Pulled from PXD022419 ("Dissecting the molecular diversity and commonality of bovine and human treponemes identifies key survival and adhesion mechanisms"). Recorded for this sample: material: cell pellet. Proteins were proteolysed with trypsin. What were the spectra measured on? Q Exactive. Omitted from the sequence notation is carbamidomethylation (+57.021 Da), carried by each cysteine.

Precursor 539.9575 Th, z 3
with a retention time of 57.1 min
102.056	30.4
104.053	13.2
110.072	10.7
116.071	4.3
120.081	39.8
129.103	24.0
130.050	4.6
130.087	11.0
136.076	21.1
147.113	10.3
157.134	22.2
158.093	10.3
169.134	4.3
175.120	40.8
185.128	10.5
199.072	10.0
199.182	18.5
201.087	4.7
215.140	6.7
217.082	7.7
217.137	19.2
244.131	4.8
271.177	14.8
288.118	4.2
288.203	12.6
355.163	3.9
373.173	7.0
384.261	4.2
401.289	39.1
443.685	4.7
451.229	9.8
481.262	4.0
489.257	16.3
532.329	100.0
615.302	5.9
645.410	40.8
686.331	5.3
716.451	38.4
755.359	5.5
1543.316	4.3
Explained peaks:
175.120,y1 +R
288.203,y2 +I
401.289,y3 +L
532.329,y4 +M
645.410,y5 +I
716.451,y6 +A
244.131,b2 +DK
373.173,b3 +E
615.302,b5 +LE
686.331,b6 +A
158.093,y1-NH3
271.177,y2-NH3
384.261,y3-NH3
355.163,b3-H2O
755.359,b7-H2O
157.134,int. AI-CO
185.128,int. AI
199.072,int. SE-H2O
201.087,int. EA
217.082,int. SE
288.118,int. EAS
102.056,immonium E
104.053,immonium M
Interpretation: DKELEASEAIMLIR
Probability: 99%
Not ruled out: none
Modifications: none
Theoretical neutral mass: 1616.8444 Da
Error: +3.9 ppm
Matched intensity: 67%
Bonds covered: 10 of 13
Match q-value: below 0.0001
Source protein: Cysteine--tRNA ligase (cysS, A0AA87TGE6)
Location: 399-412
Precursor neutral mass: 1616.851 Da
Residues the ladder does not order: D1-K2, L4-E5, S7-E8